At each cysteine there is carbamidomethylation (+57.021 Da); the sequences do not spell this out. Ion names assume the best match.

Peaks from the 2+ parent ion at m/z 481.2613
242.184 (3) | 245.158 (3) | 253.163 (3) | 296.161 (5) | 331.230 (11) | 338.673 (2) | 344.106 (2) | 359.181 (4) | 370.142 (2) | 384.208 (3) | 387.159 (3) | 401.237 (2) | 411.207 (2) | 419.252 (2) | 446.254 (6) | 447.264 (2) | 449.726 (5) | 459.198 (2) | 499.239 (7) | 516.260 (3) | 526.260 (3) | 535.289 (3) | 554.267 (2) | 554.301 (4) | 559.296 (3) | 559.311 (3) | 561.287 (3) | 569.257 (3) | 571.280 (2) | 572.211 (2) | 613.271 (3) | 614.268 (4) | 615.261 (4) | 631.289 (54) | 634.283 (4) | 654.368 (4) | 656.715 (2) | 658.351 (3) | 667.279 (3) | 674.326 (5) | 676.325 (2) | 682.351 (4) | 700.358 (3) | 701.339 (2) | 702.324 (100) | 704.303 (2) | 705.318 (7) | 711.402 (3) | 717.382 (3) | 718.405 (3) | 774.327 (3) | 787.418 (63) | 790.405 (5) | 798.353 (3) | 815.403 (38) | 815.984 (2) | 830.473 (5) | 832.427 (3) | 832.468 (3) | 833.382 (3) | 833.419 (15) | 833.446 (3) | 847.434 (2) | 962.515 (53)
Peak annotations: 331.230 [y3]; 446.254 [y4]; 561.287 [y5]; 717.382 [y6]; 830.473 [y7]; 401.237 [b3]; 516.260 [b4]; 631.289 [b5]; 702.324 [b6]; 815.403 [b7]; 242.184 [y2-H2O]; 700.358 [y6-NH3]; 384.208 [b3-NH3]; 499.239 [b4-NH3]; 613.271 [b5-H2O]; 614.268 [b5-NH3]; 674.326 [a6]; 387.159 [int RDD]
Candidate peptides:
- MLRDDALK 0.99
Modified residues: none
Error: +1.9 ppm
Explained intensity: 50%
Bond coverage: 7 of 7
Order not fixed by the main ion series: none

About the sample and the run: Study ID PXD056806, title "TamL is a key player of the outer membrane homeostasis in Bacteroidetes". This sample is of Flavobacterium johnsoniae origin. Recorded for this sample: medium: CYE medium. Proteins were proteolysed with trypsin. The measurements were made on timsTOF Pro.